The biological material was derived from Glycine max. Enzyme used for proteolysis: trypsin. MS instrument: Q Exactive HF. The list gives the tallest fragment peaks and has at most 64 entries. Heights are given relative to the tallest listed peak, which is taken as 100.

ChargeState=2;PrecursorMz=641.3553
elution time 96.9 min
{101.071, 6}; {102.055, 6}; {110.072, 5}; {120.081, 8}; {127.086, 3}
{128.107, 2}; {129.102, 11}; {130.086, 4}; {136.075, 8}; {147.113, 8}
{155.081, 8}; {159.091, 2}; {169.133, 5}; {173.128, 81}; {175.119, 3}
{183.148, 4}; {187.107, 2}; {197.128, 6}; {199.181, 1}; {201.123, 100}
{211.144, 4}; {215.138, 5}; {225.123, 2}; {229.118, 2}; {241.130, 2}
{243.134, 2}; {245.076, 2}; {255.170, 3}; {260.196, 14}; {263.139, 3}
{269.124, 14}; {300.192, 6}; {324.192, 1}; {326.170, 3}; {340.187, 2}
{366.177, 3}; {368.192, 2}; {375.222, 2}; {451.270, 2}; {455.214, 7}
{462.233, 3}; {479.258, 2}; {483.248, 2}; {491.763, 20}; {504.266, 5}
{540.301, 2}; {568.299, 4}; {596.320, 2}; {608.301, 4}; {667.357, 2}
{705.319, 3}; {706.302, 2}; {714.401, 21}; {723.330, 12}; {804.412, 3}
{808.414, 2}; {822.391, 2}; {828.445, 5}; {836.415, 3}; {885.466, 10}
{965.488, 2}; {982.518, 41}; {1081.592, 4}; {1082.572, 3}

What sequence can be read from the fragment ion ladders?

Neutral mass 1280.696 Da (precursor m/z 641.3553, 2+).

y ions, from the C-terminus, starting at water plus a proton (19.018):
y1 147.113: +128.095 = K
y2 260.196: +113.083 = L/I
y3 375.222: +115.026 = D
y4 504.266: +129.044 = E
y6 714.401: +210.135 = perhaps L/I + P (order unknown)
y7 828.445: +114.044 = N
y8 885.466: +57.021 = G
y9 982.518: +97.052 = P
y10 1081.592: +99.074 = V
From the last y ion to the whole peptide (MH+): 200.11 = perhaps L/I + S, or T + V (order unknown)

We read the b series from the N-terminus, starting from a proton (1.007):
b2 201.123: +200.116 = perhaps L/I + S, or T + V (order unknown)
b3 300.192: +99.069 = V

These steps get as far as {200.116}VPGN{210.135}EDLK, leaving the gaps open. Any L could be I.

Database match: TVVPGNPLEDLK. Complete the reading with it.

TV accounts for the 200.116 gap (calc. 200.116).
PL accounts for the 210.135 gap (calc. 210.137).
Peptide mass: 1280.698 Da (calculated).

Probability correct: 0.99
Peak annotations: y1 147.11 | y2 260.20 | y3 375.22 | y4 504.27 | y6 714.40 | y7 828.45 | y8 885.47 | y9 982.52 | y9^2+ 491.76 | y10 1081.59 | b2 201.12 | b3 300.19 | y1-H2O 129.10 | y1-NH3 130.09 | y9-NH3 965.49 | y9-NH3^2+ 483.25 | a2 173.13 | int(PG-CO) 127.09 | int(PG) 155.08 | int(VP-CO) 169.13 | int(PL-CO) 183.15 | int(VP) 197.13 | int(PL) 211.14 | int(LE-CO) 215.14 | int(LE-H2O) 225.12 | int(DL) 229.12 | int(LE) 243.13 | int(ED) 245.08 | int(PGN) 269.12 | int(PLE) 340.19 | int(PGNP) 366.18 | int(VPGN) 368.19 | int(PLED) 455.21 | int(PGNPL) 479.26 | int(PLEDL) 568.30 | int(PGNPLE) 608.30 | imm. E 102.06